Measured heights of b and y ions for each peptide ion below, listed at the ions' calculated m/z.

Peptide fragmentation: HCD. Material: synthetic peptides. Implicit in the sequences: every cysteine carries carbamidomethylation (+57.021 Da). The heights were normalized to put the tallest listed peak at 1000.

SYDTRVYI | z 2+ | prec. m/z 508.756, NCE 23
(132.102 130) y(1)
(251.103 220) b(2)
(295.165 140) y(2)
(361.677 40) b(6)++
(366.130 60) b(3)
(443.209 60) b(7)++
(465.240 30) y(7)++
(550.335 30) y(4)
(623.278 50) b(5)
(651.382 170) y(5)
(722.347 250) b(6)
(766.409 1000) y(6)
(885.410 230) b(7)
(929.473 30) y(7)

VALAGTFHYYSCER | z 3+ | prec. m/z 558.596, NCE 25
(171.113 260) b(2)
(284.197 80) b(3)
(355.234 20) b(4)
(507.709 30) y(7)++
(551.224 20) y(4)
(581.243 30) y(8)++
(631.767 30) y(9)++
(660.277 460) y(10)++
(695.796 600) y(11)++
(714.288 40) y(5)
(752.338 1000) y(12)++
(787.856 480) y(13)++
(877.351 60) y(6)
(1014.410 40) y(7)
(1161.478 10) y(8)

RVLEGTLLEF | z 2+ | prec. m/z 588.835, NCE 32
(166.086 390) y(1)
(295.129 60) y(2)
(328.690 20) b(6)++
(369.261 20) b(3)
(385.232 30) b(7)++
(408.213 10) y(3)
(498.303 70) b(4)
(555.325 20) b(5)
(656.373 330) b(6)
(769.457 1000) b(7)
(882.541 710) b(8)
(1011.583 400) b(9)

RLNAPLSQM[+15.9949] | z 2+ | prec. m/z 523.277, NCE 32
(166.053 1000) y(1)
(270.192 20) b(2)
(276.666 100) b(5)++
(294.112 110) y(2)
(333.208 20) b(6)++
(376.724 40) b(7)++
(381.144 160) y(3)
(384.235 80) b(3)
(455.272 550) b(4)
(494.228 10) y(4)
(552.325 60) b(5)
(591.281 130) y(5)
(662.318 20) y(6)
(665.409 780) b(6)
(752.441 480) b(7)
(880.500 470) b(8)

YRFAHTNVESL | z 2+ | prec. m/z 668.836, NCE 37
(110.071 120) imm. H
(132.102 120) y(1)
(219.134 150) y(2)
(320.172 80) b(2)
(338.172 290) b(5)++
(348.177 20) y(3)
(388.696 350) b(6)++
(445.717 1000) b(7)++
(467.240 50) b(3)
(495.251 220) b(8)++
(538.277 170) b(4)
(559.773 100) b(9)++
(603.289 20) b(10)++
(675.336 370) b(5)
(776.384 70) b(6)
(890.427 220) b(7)
(989.495 30) b(8)
(1118.538 60) b(9)

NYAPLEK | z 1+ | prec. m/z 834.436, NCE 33
(147.113 30) y(1)
(276.155 210) y(2)
(278.114 260) b(2)
(349.151 230) b(3)
(389.239 80) y(3)
(446.203 40) b(4)
(486.292 1000) y(4)
(557.329 180) y(5)
(688.330 10) b(6)
(720.393 30) y(6)